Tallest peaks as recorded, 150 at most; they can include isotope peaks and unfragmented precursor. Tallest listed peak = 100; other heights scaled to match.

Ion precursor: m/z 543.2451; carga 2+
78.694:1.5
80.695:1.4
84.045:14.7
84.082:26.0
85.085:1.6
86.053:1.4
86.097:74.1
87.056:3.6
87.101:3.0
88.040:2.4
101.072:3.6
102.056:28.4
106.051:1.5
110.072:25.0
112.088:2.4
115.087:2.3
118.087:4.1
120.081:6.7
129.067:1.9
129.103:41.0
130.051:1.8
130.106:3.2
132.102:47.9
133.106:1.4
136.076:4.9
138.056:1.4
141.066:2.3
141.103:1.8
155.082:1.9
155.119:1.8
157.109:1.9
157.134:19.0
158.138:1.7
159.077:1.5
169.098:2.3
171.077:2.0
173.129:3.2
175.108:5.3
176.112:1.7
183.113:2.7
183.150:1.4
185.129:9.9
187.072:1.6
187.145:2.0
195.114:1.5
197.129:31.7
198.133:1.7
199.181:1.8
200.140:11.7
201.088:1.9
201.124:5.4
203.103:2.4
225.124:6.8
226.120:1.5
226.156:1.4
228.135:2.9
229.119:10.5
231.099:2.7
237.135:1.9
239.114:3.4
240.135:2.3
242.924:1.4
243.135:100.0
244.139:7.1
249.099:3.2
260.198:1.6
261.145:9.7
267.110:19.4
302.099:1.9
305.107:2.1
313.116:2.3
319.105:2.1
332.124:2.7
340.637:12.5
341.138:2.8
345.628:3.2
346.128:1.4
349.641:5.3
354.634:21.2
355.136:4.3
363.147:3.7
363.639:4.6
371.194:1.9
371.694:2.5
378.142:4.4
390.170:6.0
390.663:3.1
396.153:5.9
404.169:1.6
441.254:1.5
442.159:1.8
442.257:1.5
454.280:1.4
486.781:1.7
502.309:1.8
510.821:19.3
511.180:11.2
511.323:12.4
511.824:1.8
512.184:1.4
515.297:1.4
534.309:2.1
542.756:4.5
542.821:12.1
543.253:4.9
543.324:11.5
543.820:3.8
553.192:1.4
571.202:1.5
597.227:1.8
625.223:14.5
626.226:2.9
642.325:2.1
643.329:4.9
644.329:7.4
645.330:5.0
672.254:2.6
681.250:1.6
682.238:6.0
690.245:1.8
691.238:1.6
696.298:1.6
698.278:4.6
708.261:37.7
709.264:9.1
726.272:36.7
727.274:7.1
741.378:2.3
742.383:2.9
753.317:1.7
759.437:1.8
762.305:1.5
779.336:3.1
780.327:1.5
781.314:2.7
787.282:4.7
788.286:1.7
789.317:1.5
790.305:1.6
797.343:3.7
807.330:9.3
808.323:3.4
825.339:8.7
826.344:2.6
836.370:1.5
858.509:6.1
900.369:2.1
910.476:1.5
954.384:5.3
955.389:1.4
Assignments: 132.102 y1, 261.145 y2, 267.110 b2, 396.153 b3, 511.180 b4, 625.223 b5, 313.116 b5(2+), 726.272 b6, 363.639 b6(2+), 825.339 b7, 954.384 b8, 243.135 y2-H2O, 249.099 b2-H2O, 378.142 b3-H2O, 708.261 b6-H2O, 354.634 b6-H2O(2+), 807.330 b7-H2O, 404.169 b7-H2O(2+), 239.114 a2, 597.227 a5, 698.278 a6, 797.343 a7, 173.129 int. TV-CO, 183.113 int. TV-H2O, 201.124 int. TV, 229.119 int. VE, 84.045 immonium E-H2O, 86.097 immonium L/I, 87.056 immonium N, 88.040 immonium D, 102.056 immonium E, 110.072 immonium H, 87.101 immonium L/I+i, 133.106 y1+i, 244.139 y2-H2O+i, 355.136 b6-H2O(2+)+i, 512.184 b4+i, 626.226 b5+i, 709.264 b6-H2O+i, 727.274 b6+i, 826.344 b7+i, 955.389 b8+i
Putative peptide: HEEDNTVEL (0.99)
Modifications: none
Calculated monoisotopic mass: 1084.4673 Da
Matched intensity: 56%
Bond coverage: 7 of 8
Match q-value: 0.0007
Species: Homo sapiens
Measured neutral mass: 1084.476 Da

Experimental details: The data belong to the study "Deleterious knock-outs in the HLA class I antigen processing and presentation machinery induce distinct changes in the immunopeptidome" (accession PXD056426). organism=Homo sapiens. Experimental condition: strain: HAP1; material: cultured cells; extract: HLA class I immunopeptides (W6/32 immunoprecipitation). No digest: the peptides were measured without adding a protease. MS instrument: Q Exactive HF | fragmentation: HCD.